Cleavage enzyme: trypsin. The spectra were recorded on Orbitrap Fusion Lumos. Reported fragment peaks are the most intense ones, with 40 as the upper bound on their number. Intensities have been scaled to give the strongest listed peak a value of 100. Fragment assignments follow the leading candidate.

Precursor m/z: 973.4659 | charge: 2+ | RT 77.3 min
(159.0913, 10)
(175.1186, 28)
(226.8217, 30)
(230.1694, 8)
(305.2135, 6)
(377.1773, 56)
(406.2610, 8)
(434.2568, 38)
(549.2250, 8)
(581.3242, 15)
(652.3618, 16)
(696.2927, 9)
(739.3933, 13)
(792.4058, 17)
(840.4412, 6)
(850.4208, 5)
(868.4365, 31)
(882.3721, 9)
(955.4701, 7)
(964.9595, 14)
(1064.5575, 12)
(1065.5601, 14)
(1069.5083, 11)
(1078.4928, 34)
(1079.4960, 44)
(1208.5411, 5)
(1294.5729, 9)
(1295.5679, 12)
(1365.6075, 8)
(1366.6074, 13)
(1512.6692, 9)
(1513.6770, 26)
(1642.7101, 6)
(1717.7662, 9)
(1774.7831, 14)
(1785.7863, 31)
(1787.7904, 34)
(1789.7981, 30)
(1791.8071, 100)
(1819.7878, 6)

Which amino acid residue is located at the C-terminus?
The residue is arginine (R).

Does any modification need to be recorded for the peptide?
Yes, record a TMTpro tag on the N-terminus.

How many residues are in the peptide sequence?
Peptide length = 14 residues.

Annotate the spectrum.
175.1186 y1
377.1773 y3
549.2250 y5
696.2927 y6
882.3721 y7
1078.4928 y9
1294.5729 y11
1365.6075 y12
1512.6692 y13
434.2568 b1
581.3242 b2
652.3618 b3
739.3933 b4
868.4365 b5
1064.5575 b7
850.4208 b5-H2O
406.2610 a1
840.4412 a5
964.9595 parent-NH3 2+
159.0913 Imm-W
305.2135 intact tag
1065.5601 b7 isotope
1079.4960 y9 isotope
1295.5679 y11 isotope
1366.6074 y12 isotope

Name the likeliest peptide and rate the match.
[TMTpro]-EFASEPVWFGDSDR (0.99)

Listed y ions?
y1, y3, y5, y6, y7, y9, y11, y12 and y13.

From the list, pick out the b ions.
b1, b2, b3, b4, b5 and b7.